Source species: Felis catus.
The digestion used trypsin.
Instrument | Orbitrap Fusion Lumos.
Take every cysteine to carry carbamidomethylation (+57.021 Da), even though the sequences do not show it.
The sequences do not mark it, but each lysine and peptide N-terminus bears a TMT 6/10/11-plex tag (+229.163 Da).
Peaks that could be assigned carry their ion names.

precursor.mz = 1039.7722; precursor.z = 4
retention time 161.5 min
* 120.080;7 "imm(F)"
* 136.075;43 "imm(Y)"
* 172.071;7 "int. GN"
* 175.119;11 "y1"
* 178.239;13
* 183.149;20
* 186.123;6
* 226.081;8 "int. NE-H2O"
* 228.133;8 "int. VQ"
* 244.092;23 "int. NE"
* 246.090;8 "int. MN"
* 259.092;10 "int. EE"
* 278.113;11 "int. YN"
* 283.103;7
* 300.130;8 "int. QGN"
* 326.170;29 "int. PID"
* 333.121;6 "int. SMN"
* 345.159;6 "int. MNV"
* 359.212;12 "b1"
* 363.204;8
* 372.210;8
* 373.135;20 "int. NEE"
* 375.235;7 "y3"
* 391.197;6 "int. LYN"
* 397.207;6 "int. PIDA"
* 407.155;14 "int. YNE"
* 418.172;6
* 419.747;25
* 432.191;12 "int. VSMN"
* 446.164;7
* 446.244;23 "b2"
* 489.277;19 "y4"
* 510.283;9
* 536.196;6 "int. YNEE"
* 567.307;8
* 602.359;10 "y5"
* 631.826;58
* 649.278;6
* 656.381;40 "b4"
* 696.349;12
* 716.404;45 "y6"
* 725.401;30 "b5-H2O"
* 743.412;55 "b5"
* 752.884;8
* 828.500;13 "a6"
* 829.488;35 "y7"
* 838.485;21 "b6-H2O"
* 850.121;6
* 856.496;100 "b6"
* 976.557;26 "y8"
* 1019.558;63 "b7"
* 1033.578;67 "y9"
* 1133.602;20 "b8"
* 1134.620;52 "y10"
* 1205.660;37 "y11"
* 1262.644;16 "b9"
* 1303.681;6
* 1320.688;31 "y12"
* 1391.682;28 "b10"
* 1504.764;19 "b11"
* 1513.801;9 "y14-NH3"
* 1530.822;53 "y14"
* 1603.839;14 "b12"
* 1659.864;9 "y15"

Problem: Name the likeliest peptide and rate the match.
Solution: ESPLSLYNEELVSMNVQGNYEPIDATGFININSLR, probability 0.99

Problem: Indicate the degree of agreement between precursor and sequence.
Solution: The expected m/z is 1039.7741, making the error -1.8 ppm.

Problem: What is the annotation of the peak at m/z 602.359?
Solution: The peak at m/z 602.359 comes from y5, that is, the last 5 residues (INSLR), charge 1+.